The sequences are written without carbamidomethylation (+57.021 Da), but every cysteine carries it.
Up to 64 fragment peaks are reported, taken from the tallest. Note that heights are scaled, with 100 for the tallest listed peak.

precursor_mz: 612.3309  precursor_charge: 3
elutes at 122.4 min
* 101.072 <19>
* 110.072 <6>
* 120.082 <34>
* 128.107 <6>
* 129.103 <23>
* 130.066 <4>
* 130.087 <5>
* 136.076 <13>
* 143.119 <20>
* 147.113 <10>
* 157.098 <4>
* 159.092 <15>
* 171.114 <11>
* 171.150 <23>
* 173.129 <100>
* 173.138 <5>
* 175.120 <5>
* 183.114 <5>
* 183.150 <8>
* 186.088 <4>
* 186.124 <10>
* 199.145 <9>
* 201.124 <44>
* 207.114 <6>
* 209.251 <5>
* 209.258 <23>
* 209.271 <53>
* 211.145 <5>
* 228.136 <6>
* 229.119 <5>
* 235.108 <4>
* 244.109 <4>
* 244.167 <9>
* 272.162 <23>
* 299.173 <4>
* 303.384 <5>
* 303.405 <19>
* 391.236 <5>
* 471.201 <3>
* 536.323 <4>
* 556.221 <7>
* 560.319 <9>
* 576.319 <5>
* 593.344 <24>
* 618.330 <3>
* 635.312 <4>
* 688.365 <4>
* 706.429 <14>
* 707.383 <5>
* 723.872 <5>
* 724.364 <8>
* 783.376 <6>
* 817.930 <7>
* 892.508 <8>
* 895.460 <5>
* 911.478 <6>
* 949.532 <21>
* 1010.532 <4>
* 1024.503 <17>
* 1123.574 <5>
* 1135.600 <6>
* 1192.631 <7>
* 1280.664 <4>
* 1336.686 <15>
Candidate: TVAVQGSGWGWLGFNKK
Assignment confidence: very strong
Calculated mass: 1833.9526 Da
Share of listed intensity explained: 60%
Species: Drosophila melanogaster
Precursor neutral mass: 1833.971 Da
Peptide ends: one end was not made by the enzyme
Order not shown by the fragments: T1-V2, V4-Q5, G6-S7, F14-K16
Peak labels: 101.072 imm Q, 120.082 imm F, 129.103 y1-H2O, 130.087 y1-NH3, 143.119 int(VA-CO), 147.113 y1, 159.092 imm W, 171.114 int(VA), 173.129 a2, 183.114 b2-H2O, 186.088 int(QG), 201.124 b2, 228.136 int(VQ), 244.109 int(GW), 244.167 a3, 272.162 b3, 299.173 int(AVQ), 536.323 y4, 576.319 y5-NH3, 593.344 y5, 706.429 y6, 723.872 y13-H2O(2+), 724.364 y13-NH3(2+), 817.930 y15(2+), 892.508 y7, 949.532 y8, 1135.600 y9, 1192.631 y10, 1336.686 y12

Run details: Organism(s): Drosophila melanogaster. enzyme=trypsin. Fragmentation type: HCD.